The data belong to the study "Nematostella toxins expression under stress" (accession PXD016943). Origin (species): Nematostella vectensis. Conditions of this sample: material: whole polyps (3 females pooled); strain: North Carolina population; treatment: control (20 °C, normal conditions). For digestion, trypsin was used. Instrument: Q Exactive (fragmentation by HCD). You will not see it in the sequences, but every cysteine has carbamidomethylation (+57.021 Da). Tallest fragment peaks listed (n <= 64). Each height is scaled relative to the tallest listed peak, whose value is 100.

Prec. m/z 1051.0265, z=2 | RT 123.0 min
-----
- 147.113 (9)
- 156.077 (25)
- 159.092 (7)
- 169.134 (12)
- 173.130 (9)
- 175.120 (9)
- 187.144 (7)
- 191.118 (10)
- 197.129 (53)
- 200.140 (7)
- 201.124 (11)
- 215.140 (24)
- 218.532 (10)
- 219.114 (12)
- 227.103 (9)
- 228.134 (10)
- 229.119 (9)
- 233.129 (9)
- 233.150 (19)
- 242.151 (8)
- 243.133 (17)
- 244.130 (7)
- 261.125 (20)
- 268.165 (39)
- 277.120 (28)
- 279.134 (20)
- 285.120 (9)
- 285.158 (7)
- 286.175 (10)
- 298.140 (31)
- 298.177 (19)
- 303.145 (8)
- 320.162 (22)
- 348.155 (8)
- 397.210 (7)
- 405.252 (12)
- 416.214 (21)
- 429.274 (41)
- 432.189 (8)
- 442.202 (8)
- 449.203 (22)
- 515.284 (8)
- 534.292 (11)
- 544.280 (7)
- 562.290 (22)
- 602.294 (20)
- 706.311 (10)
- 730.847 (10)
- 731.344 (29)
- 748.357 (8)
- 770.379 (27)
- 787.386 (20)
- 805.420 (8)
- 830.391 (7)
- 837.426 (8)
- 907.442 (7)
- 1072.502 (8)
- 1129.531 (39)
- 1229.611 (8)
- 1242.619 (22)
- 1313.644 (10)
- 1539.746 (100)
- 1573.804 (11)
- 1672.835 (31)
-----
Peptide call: ITAFEPEALGNQVEGLEFH
Match confidence: 99%
Modified residues: none
Calculated mass: 2100.0164 Da
Mass error: +10.5 ppm
Share of listed intensity explained: 64%
Cleavages seen: 12 of 18
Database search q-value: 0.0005
Protein: calcium/calmodulin-dependent protein kinase (NEMVEDRAFT_v1g157808, A7RF52)
Protein positions: 379-397
Taxon: Nematostella vectensis
Measured neutral mass: 2100.038 Da
Residues the ladder does not order: I1-T2, F4-E5, P6-E7, N11-V13, G15-L16
Peak annotations:
y14+: 1539.746
b2-H2O+: 197.129
y10+: 1129.531
b3-H2O+: 268.165
PEA internal: 298.140
y6+: 731.344
FE internal: 277.120
y14++: 770.379
y1+: 156.077
b2+: 215.140
TAFE internal: 449.203
TAF internal: 320.162
y11+: 1242.619
b5+: 562.290
y5+: 602.294
LE internal: 243.133
AF internal: 219.114
a5+: 534.292
VE-CO internal: 201.124
b3+: 286.175
y12+: 1313.644
QV internal: 228.134
AF-CO internal: 191.118
EP internal: 227.103
VE internal: 229.119
y2+: 303.145
AFE internal: 348.155
ALG internal: 242.151
y3+: 432.189
y9+: 1072.502
b5-H2O+: 544.280
a2+: 187.144
QV-CO internal: 200.140
LGN internal: 285.158